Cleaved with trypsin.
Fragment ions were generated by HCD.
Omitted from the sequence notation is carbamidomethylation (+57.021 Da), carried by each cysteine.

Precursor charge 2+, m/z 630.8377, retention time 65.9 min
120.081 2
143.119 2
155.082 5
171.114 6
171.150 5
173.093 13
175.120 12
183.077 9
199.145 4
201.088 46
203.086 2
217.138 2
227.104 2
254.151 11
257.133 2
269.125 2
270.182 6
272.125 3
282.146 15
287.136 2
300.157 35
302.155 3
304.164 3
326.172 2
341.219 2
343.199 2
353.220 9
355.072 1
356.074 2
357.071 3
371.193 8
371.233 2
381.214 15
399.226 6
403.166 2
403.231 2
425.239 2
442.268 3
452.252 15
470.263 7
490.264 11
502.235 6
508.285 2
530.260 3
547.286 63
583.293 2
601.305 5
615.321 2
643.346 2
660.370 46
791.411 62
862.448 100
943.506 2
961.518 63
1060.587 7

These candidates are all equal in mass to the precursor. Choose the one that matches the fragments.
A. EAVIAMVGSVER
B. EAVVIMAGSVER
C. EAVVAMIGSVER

The peptide is EAVVAMIGSVER (C). b and y ions matched to peaks: 10 for A, 12 for B and 15 for C.

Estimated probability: 99%
Labelled peaks: 862.448 is y8, 961.518 is y9, 547.286 is y5, 791.411 is y7, 201.088 is b2, 660.370 is y6, 300.157 is b3, 381.214 is b4-H2O, 282.146 is b3-H2O, 452.252 is b5-H2O, 173.093 is a2, 175.120 is y1, 490.264 is y4, 183.077 is b2-H2O, 1060.587 is y10, 470.263 is b5, 399.226 is b4, 171.114 is AV internal, 270.182 is AVV internal, 171.150 is VV-CO internal, 601.305 is b6, 199.145 is VV internal, 442.268 is a5, 530.260 is y5-NH3, 302.155 is VAM internal, 304.164 is y2, 287.136 is y2-NH3, 203.086 is AM internal, 341.219 is AVVA internal, 371.233 is a4, 583.293 is b6-H2O, 403.231 is y3, 643.346 is y6-NH3, 143.119 is AV-CO internal, 943.506 is y9-H2O